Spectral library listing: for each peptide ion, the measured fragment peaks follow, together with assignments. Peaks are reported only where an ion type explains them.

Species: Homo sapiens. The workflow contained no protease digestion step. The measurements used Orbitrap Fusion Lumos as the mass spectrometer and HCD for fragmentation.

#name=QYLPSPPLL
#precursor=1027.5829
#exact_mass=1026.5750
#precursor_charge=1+
m/z  abundance  Ion
211.144  5  internal LP
264.135  8  a2
292.130  8  b2
342.238  9  y3
405.213  5  b3
439.291  100  y4
492.281  6  internal PSPPL
623.376  8  y6
Estimated confidence: 95%

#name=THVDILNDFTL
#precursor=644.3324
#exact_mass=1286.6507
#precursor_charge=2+
m/z  abundance  Ion
110.071  24  imm. H
120.081  85  imm. F
132.102  16  y1
215.139  14  y2-H2O
230.077  16  internal ND
233.149  71  y2
239.114  59  b2
249.123  16  internal FT
338.182  33  b3
362.208  12  y3-H2O
453.210  22  b4
454.729  10  b8 2+
566.292  48  b5
578.784  9  b10 2+
579.290  12  b10 2+ 13C
635.326  19  prec-H2O 2+
679.376  49  b6
793.421  16  b7
908.447  100  b8
1055.517  35  b9
1138.552  13  b10-H2O
Estimated confidence: 99%

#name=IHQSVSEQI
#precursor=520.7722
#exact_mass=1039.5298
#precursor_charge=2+
m/z  abundance  Ion
110.071  34  imm. H
132.102  88  y1
189.087  22  internal SE-CO
199.071  32  internal SE-H2O
217.082  59  internal SE
242.150  66  y2-H2O
243.134  85  y2-NH3
251.150  73  b2
260.161  26  y2
345.141  22  internal SEQ
379.209  50  b3
382.191  21  b7-H2O 2+
446.220  31  b8-H2O 2+
466.241  46  b4
537.314  21  a5
547.298  90  b5-H2O
565.310  100  b5
634.331  71  b6-H2O
652.341  71  b6
763.375  74  b7-H2O
781.385  81  b7
909.443  91  b8
Estimated confidence: 99%

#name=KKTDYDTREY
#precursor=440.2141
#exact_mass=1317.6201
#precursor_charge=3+
m/z  abundance  Ion
129.102  77  b2 2+
136.076  86  imm. Y
182.081  25  y1
228.626  18  b4-NH3 2+
434.540  17  prec-NH3 3+
568.273  100  y4
683.302  87  y5
846.358  21  y6
Estimated confidence: 99%

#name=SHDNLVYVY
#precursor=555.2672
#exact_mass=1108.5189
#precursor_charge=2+
m/z  abundance  Ion
110.071  3  imm. H
136.076  72  imm. Y
182.081  53  y1
225.098  5  b2
263.139  14  y2-H2O
281.149  21  y2
333.664  5  b6 2+
340.126  3  b3
343.162  2  internal DNL
442.227  2  internal DNLV
454.168  11  b4
480.219  3  internal HDNL
539.257  9  a5
549.243  3  b5-H2O
550.224  3  b5-NH3
567.252  47  b5
638.326  12  a6
648.310  9  b6-H2O
649.295  10  b6-NH3
666.321  100  b6
801.389  14  a7
811.374  11  b7-H2O
812.360  16  b7-NH3
829.384  83  b7
900.451  3  a8
911.431  3  b8-NH3
928.452  17  b8
Estimated confidence: 99%